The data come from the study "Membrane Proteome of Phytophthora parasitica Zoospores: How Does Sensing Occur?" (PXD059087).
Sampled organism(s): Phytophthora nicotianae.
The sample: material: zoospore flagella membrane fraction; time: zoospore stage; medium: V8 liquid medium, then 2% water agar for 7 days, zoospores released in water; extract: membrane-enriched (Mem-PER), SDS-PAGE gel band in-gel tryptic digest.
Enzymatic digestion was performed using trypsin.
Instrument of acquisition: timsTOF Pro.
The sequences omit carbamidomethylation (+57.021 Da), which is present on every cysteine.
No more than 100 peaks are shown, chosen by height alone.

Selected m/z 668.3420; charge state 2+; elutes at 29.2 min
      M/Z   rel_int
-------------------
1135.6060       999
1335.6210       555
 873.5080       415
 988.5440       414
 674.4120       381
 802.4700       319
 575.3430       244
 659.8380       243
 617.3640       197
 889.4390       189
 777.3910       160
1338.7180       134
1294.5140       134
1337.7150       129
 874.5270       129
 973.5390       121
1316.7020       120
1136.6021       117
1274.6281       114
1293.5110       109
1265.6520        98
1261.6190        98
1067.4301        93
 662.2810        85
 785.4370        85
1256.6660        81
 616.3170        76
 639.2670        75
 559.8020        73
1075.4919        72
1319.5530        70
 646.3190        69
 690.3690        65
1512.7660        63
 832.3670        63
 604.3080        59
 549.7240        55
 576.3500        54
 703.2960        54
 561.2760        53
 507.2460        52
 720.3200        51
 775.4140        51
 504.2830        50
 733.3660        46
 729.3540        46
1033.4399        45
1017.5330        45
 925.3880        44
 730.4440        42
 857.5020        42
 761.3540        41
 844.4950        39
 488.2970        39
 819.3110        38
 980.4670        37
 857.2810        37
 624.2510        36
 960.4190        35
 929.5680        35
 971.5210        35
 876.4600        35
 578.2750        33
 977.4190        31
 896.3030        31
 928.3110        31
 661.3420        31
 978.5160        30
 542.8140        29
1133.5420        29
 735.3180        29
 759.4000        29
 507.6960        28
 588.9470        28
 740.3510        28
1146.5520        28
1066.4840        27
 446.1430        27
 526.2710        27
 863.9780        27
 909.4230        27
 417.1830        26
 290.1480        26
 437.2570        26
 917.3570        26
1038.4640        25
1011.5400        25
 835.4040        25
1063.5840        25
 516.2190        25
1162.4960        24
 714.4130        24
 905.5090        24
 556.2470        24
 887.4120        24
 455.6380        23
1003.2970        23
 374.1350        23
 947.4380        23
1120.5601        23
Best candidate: AEFDAQVSEVLK [99%]
Calculated monoisotopic mass: 1334.6718 Da | Precursor error: -1.8 ppm | Bonds covered: 7 of 11 | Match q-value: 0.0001
Fragment assignments:
437.26 y8²⁺
575.34 y5
576.35 y5+i
659.84 parent-NH3²⁺
662.28 b6
674.41 y6
761.35 b7
785.44 y7-NH3
802.47 y7
873.51 y8
977.42 b9
988.54 y9
1135.61 y10
Looks chimeric with: AEYENILTEVR, 2+, precursor 668.84. Ions: y4 504.28, y5 617.36, b6 720.32, y7 844.50, y8 973.54, y9 1136.60, y10 1265.65